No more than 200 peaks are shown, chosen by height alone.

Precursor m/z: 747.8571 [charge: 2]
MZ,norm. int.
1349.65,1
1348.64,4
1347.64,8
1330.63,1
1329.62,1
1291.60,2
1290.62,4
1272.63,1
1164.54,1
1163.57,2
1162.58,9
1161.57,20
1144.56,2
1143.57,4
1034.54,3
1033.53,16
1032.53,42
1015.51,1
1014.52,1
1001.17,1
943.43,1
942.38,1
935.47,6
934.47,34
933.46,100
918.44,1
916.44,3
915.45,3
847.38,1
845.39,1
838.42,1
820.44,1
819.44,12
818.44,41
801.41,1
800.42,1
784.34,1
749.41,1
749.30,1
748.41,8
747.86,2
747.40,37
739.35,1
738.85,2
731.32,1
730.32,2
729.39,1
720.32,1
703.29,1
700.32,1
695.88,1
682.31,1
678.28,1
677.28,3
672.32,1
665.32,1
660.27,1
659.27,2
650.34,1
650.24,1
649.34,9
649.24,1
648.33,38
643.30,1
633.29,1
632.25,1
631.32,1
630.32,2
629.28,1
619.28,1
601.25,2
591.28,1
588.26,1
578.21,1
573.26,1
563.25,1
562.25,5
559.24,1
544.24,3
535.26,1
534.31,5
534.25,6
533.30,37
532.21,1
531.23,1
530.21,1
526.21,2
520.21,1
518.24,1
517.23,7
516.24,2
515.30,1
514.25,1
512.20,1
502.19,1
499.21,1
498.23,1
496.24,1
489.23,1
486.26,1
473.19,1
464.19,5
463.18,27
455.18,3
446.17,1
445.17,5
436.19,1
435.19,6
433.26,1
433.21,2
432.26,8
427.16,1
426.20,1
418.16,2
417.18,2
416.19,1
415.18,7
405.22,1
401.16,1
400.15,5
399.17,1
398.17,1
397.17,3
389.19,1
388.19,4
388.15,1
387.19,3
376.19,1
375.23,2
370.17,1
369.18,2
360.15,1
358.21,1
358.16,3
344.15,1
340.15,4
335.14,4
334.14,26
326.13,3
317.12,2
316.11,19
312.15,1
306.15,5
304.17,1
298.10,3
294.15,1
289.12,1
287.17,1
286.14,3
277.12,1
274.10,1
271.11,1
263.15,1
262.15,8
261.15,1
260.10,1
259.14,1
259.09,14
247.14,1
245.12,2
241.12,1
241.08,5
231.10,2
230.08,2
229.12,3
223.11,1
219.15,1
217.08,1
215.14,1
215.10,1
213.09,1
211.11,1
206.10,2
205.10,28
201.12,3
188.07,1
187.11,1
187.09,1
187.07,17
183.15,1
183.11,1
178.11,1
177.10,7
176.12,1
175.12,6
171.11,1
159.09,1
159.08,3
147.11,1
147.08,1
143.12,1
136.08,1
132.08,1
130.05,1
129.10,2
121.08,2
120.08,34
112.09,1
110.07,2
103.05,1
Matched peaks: y1 +R at 175.12, y2 +S at 262.15, y3 +I at 375.23, y4 +G at 432.26, y5 +T at 533.30, y6 +D at 648.33, y8 +AV at 818.44, y9 +D at 933.46, y10 +V at 1032.53, y11 +E at 1161.57, y12 +E at 1290.62, y13 +G at 1347.64, b2 +FG at 205.10, b3 +E at 334.14, b4 +E at 463.18, b5 +V at 562.25, b6 +D at 677.28, b8 +AV at 847.38, y2-NH3 at 245.12, y3-NH3 at 358.21, y5-H2O at 515.30, y6-H2O at 630.32, y7-H2O at 729.39, y8-H2O at 800.42, y8-NH3 at 801.41, y9-H2O at 915.45, y9-NH3 at 916.44, y10-H2O at 1014.52, y11-H2O at 1143.57, y13-H2O at 1329.62, y13-H2O++ at 665.32, b2-H2O at 187.09, b4-H2O at 445.17, b5-H2O at 544.24, b6-H2O at 659.27, a2 at 177.10, a3 at 306.15, a4 at 435.19, a5 at 534.25, prec-H2O++ at 738.85, prec++ at 747.86, AV-CO internal at 143.12, TG internal at 159.08, AV internal at 171.11, IS-H2O internal at 183.11, GE internal at 187.07, VD-CO internal at 187.11, IS internal at 201.12, EV-H2O internal at 211.11, VD internal at 215.10, DT internal at 217.08, EV internal at 229.12, EE-CO internal at 231.10, EE-H2O internal at 241.08, EE internal at 259.09, DTG internal at 274.10, VDA internal at 286.14, GEE-H2O internal at 298.10, GEE internal at 316.11, EVD-H2O internal at 326.13, EVD internal at 344.15, AVDT internal at 387.19, GEEV internal at 415.18, EEVD internal at 473.19, imm R-NH3 at 112.09, imm F at 120.08, imm F iso1 at 121.08, y1 iso1 at 176.12, a2 iso1 at 178.11, GE internal iso1 at 188.07, b2 iso1 at 206.10, EE internal iso1 at 260.10, y2 iso1 at 263.15, GEE internal iso1 at 317.12, b3 iso1 at 335.14, GEEV internal iso1 at 416.19, y4 iso1 at 433.26, a4 iso1 at 436.19, b4-H2O iso1 at 446.17, b4 iso1 at 464.19, y5 iso1 at 534.31, a5 iso1 at 535.26, b5 iso1 at 563.25, y6 iso1 at 649.34, y6 iso2 at 650.34, b6-H2O iso1 at 660.27, b6 iso1 at 678.28, prec-H2O++ iso1 at 739.35, y8 iso1 at 819.44, y8 iso2 at 820.44, y9 iso1 at 934.47, y9 iso2 at 935.47, y10 iso1 at 1033.53, y10 iso2 at 1034.54, y11-H2O iso1 at 1144.56, y11 iso1 at 1162.58, y11 iso2 at 1163.57, y13-H2O iso1 at 1330.63, y13 iso1 at 1348.64
Interpretation: FGEEVDAVDTGISR, 99%
Calculated mass: 1493.6998 Da
Matched intensity: 83%
Cleavages seen: 12 of 13
Protein match: DNA fragmentation factor subunit alpha (DFFA, O00273)

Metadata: Sampled organism(s): Homo sapiens. Recorded for this sample: run type: fraction series; strain: Hep3B; material: cells; health: hepatocellular carcinoma; method: Q Exactive, data-dependent LC-MS/MS; fraction: fraction 20. Spectra were acquired by HCD fragmentation.